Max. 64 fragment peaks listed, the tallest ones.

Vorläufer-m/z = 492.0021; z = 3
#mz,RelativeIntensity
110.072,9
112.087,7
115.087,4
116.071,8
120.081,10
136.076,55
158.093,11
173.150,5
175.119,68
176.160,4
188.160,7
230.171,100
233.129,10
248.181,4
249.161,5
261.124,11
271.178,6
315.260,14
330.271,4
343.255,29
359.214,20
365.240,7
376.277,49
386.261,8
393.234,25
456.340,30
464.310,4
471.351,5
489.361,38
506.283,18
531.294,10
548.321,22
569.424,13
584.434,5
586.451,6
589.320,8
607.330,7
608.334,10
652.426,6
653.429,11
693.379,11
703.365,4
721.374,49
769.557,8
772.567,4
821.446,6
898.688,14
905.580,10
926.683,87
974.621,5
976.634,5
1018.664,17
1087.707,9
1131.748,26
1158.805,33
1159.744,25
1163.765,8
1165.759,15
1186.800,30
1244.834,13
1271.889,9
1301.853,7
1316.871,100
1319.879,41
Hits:
1) (tmt)-LIIK(tmt)PYLR (confident)
Formula: C66[13C]8H126N14[15N]2O14; Matched intensity: 49%; Backbone bonds with an ion: 6 of 7; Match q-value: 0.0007; Protein match: DnaJ homolog subfamily C member 11 (DNAJC11, Q9NVH1); Position in protein: 406-413; Protein's organism: Homo sapiens; Order not fixed by the main ion series: P5-Y6
Fragment ions: immonium R-17 112.087, immonium Y 136.076, y1-17 158.093, y1 175.119, cleaved tag 230.171, y2-17 271.178, a1 315.260, b1 343.255, b2 456.340, y4-17 531.294, y4 548.321, b3 569.424, internal IIK(tmt) 584.434, a4 898.688, y5 905.580, b4 926.683, y6 1018.664, y7 1131.748, a6 1158.805, b6 1186.800

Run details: Sample: Homo sapiens. Sample conditions: strain: iPSC line with NKX2-1 GFP and SFTPC tdTomato reporters; material: iPSC-derived alveolar epithelial type 2 cells; genotype: doxycycline-inducible KRAS G12D in AAVS1; extract: whole proteome; tmt mix: doxycycline vs vehicle. Proteins were subjected to digestion with trypsin. The instrument used was Q Exactive HF-X. Peaks come from MaxQuant's processed lists, in which most multiply charged fragments are given as 1+.